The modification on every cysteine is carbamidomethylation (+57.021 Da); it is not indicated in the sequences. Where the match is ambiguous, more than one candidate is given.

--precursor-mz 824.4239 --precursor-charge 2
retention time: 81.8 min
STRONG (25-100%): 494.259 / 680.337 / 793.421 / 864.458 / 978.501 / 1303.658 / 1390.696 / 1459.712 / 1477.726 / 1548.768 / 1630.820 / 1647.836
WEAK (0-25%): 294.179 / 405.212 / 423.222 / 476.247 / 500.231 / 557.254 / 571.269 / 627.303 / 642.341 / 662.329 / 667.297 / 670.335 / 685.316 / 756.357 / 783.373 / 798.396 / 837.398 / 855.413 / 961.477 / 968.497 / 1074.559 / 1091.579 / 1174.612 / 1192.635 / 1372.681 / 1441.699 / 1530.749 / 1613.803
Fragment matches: 294.179 [y2]; 423.222 [y3]; 494.259 [y4]; 1477.726 [y13]; 1548.768 [y14]; 405.212 [y3-H2O]; 476.247 [y4-H2O]; 1459.712 [y13-H2O]; 1530.749 [y14-H2O]; 1647.836 [p]
Possible peptides: {"VAFVEIGHDVSAEFK": "85%"}
Molecular formula: C76H114N18O23
Calculated monoisotopic mass: 1646.8304 Da
Precursor error: +1.7 ppm
Explained intensity: 35%
Measured neutral mass: 1646.833 Da
Order taken from the database: F3-S11, F14-K15

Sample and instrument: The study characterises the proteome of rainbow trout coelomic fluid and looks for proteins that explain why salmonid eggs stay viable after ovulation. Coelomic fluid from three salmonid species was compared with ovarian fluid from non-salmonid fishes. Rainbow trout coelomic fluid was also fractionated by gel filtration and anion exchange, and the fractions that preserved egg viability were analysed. Proteins were cut into peptides with trypsin. These spectra were measured on timsTOF Pro.